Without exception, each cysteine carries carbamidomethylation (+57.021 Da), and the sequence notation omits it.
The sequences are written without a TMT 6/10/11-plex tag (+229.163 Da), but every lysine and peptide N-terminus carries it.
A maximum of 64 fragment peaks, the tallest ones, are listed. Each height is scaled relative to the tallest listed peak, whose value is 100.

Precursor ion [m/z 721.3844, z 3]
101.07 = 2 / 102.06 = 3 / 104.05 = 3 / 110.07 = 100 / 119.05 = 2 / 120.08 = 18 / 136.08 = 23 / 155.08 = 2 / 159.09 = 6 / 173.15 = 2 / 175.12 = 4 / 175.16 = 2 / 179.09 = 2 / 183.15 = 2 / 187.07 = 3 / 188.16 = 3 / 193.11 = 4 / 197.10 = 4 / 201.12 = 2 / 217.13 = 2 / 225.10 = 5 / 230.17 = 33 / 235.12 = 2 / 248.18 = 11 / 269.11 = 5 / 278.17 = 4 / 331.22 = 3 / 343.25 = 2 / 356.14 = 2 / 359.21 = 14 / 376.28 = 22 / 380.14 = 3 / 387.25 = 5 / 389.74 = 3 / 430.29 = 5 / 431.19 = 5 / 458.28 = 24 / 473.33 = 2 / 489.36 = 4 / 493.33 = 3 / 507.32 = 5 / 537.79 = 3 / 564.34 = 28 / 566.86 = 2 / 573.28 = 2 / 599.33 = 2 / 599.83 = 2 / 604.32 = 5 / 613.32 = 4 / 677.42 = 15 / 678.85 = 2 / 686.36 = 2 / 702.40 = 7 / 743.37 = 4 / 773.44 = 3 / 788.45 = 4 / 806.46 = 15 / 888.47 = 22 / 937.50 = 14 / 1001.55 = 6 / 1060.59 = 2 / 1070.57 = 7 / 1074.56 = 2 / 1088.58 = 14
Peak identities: 376.28: y1 +K; 507.32: y2 +M; 564.34: y3 +G; 677.42: y4 +I; 806.46: y5 +E; 937.50: y6 +M; 1074.56: y7 +H; 537.79: y7^2; 359.21: b1 +E; 458.28: b2 +V; 702.40: b4 +PF; 773.44: b5 +A; 888.47: b6 +D; 1001.55: b7 +L; 1088.58: b8 +S; 613.32: b9^2 +H; 678.85: b10^2 +M; 743.37: b11^2 +E; 788.45: y5-18; 1070.57: b8-18; 604.32: b9-18^2; 331.22: a1; 430.29: a2; 1060.59: a8; 187.07: AD internal; 197.10: SH-28 internal; 201.12: LS internal; 225.10: SH internal; 269.11: HM internal; 356.14: SHM internal; 431.19: PFAD internal; 102.06: imm(E); 104.05: imm(M); 110.07: imm(H); 120.08: imm(F); 230.17: cleaved tag
Leading candidate: EVPFADLSHMEIGMK 99%
Modifications: only the fixed ones; Elemental formula: C91[13C]8H158N20[15N]2O27S2; Precursor mass error: -0.2 ppm; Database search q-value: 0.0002; Protein: Scaffold protein ILK (ILK, A0A669CFV1); Species: Oreochromis niloticus; Observed mass: 2161.131 Da

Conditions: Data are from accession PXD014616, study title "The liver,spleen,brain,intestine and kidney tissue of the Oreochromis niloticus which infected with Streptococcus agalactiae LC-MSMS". The sample comes from Oreochromis niloticus niloticus. Experimental condition: fraction: 10. The protein sample was treated with trypsin for digestion. Setup: Q Exactive, HCD.